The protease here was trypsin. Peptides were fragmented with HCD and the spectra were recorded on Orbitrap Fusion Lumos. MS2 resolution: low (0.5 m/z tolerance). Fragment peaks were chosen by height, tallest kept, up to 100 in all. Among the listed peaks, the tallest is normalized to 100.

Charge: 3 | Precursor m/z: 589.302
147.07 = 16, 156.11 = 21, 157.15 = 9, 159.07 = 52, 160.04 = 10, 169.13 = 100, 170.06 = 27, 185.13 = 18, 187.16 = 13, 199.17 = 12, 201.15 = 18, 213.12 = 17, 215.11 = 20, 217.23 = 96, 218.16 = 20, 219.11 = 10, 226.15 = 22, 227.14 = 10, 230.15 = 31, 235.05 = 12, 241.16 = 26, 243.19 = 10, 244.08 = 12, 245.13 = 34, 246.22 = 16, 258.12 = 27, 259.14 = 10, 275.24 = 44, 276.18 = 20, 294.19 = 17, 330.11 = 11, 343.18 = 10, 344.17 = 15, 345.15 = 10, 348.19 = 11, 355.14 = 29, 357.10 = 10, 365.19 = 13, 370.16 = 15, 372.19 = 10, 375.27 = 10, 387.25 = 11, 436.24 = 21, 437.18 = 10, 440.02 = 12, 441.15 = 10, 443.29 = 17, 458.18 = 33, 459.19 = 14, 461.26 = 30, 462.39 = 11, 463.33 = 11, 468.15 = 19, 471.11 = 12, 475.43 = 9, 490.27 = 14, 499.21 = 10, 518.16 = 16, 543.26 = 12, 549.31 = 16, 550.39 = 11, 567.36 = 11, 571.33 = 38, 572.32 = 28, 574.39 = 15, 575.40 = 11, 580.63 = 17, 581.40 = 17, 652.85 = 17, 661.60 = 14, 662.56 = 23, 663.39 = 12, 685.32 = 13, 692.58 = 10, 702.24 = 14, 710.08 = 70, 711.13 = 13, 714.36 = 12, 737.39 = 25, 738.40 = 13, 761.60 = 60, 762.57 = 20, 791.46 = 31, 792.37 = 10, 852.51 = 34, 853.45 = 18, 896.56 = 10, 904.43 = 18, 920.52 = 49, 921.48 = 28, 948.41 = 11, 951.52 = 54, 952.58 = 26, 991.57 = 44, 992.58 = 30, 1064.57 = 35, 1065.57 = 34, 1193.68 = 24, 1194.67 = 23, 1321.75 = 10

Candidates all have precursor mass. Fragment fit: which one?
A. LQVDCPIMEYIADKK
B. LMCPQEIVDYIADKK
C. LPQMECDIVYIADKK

Select B (LMCPQEIVDYIADKK). The b and y ion matches total 7 for A, 16 for B and 9 for C.

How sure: 99%
Fragment annotation: 147.07: y1, 217.23: a2, 245.13: b2, 275.24: y2, 330.11: b3-H2O, 348.19: b3, 372.19: y3-H2O, 443.29: y4-H2O, 458.18: b8++, 461.26: y4, 462.39: y4 isotope, 574.39: y5, 661.60: y11++, 702.24: b6, 710.08: y12++, 737.39: y6, 738.40: y6 isotope, 761.60: y13++, 852.51: y7, 853.45: y7 isotope, 951.52: y8, 952.58: y8 isotope, 1064.57: y9, 1193.68: y10, 1321.75: y11